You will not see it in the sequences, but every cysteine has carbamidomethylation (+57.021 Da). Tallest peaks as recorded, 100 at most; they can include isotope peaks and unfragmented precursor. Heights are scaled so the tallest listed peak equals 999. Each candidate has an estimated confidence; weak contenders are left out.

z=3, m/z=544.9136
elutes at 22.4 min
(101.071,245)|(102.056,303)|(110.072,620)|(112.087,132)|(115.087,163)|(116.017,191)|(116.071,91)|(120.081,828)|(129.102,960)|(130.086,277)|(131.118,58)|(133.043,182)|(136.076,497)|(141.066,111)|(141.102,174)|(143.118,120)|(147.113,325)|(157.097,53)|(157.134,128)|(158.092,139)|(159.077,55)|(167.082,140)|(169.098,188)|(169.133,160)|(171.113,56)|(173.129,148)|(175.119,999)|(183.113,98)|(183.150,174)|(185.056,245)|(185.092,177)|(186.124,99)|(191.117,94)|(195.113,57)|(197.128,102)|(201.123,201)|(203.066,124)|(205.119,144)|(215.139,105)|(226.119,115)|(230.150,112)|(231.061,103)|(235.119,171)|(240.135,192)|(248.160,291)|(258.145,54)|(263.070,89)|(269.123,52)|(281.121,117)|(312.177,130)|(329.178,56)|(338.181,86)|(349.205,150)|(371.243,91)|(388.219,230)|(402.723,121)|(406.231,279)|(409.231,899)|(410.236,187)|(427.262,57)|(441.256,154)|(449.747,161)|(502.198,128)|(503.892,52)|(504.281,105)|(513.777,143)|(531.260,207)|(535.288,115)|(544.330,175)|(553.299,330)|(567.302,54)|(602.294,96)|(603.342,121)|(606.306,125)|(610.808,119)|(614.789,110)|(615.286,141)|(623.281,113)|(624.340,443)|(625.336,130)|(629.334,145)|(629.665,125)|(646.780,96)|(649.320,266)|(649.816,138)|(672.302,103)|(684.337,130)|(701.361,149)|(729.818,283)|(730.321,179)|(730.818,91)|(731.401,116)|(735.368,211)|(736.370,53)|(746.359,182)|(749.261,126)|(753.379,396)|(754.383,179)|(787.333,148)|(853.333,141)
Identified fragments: a1+ (102.056), y2-NH3++ (116.071), immonium F (120.081), y1-H2O+ (129.102), y1-NH3+ (130.086), immonium C(cam) (133.043), y1+ (147.113), a2+ (230.150), b2-H2O+ (240.135), y2+ (248.160), b2+ (258.145), y3+ (349.205), y4-H2O+ (388.219), y4+ (406.231), b4-H2O+ (502.198), y5-H2O+ (535.288), y5+ (553.299), y11++ (614.789), y11++ 13C (615.286), y6+ (624.340), y7-H2O+ (735.368), y7-H2O+ 13C (736.370), b6-H2O+ (749.261), y7+ (753.379), y7+ 13C (754.383)
First choice: EKM(+15.99)DSCIEAFGTTK, near certain
Mods: oxidation on M3; Molecular formula: C67H109N17O26S2; Precursor error: +1.1 ppm; Bonds covered: 9 of 13; Neutral mass: 1631.719 Da; Order not fixed by the main ion series: E1-K2, D4-I7

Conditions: The biological material was derived from Homo sapiens. Experimental condition: strain: primary human umbilical vein endothelial cells (HUVEC); material: cells; extract: nuclear protein fraction; treatment: untreated control; method: Q Exactive, data-dependent label-free. Protease: trypsin. Spectra were acquired by HCD fragmentation.